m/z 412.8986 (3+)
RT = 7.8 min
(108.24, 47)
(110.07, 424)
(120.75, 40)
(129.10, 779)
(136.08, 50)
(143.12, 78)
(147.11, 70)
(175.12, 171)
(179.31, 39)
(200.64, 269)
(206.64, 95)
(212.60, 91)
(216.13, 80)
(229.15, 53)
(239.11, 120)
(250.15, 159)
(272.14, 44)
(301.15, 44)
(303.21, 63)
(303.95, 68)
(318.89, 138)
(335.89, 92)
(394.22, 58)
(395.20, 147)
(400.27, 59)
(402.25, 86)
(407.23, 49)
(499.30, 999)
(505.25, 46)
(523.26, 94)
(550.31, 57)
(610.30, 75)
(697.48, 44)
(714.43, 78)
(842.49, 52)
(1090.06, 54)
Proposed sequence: HTGVQSKPINR
How sure: 0.99
Modifications: none | Formula: C52H89N19O16 | Precursor error: +0.4 ppm | Explained intensity: 53% | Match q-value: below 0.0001 | Species: Mus musculus | Neutral mass: 1235.674 Da | Order taken from the database: G3-V4, I9-N10
Ion assignments:
110.07	imm. H
175.12	y1
216.13	internal SK
239.11	b2
250.15	y4^2
395.20	b4
402.25	y3
499.30	y4
505.25	b5-H2O
523.26	b5
550.31	y10^2
610.30	b6
714.43	y6
842.49	y7

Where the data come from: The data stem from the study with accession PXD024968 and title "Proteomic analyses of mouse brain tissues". The specimen is from Mus musculus. Protease: trypsin. Spectra from Q Exactive HF, fragmentation method HCD.